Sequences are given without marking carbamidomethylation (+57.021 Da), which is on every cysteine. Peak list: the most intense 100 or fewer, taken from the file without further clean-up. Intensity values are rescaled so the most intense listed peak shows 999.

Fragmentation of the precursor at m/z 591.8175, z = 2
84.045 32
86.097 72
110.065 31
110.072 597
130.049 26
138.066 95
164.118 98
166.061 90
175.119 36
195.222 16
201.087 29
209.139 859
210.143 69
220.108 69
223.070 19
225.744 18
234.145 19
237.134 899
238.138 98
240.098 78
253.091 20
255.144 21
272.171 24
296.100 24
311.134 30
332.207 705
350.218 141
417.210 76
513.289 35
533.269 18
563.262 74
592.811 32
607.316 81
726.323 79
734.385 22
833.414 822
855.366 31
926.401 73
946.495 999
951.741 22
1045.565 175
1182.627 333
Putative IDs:
* HVLPEAYTPR (99%)
Modified residues: none | Theoretical neutral mass: 1181.6193 Da | Error: +1.0 ppm | Intensity explained: 86% | From protein: Gelsolin-like domain-containing protein (NEMVEDRAFT_v1g98476, A7RZ88) | Position in protein: 158-167 | Organism: Nematostella vectensis | Observed mass: 1181.620 Da | Residues the ladder does not order: P4-E5, A6-T8
Peak annotations:
- 84.045: immonium E-H2O
- 86.097: immonium L/I
- 110.072: immonium H
- 175.119: y1
- 201.087: int EA
- 209.139: a2
- 210.143: a2 isotope
- 237.134: b2
- 238.138: b2 isotope
- 255.144: y2-NH3
- 272.171: y2
- 332.207: b3-H2O
- 350.218: b3
- 417.210: y7++
- 607.316: y5
- 833.414: y7
- 946.495: y8
- 1045.565: y9
- 1182.627: parent

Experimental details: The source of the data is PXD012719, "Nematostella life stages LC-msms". The analysed material came from Nematostella vectensis. Protease: trypsin. Acquired on Q Exactive. Multiply charged fragments may be listed at their singly charged m/z, since the data were charge-deconvoluted.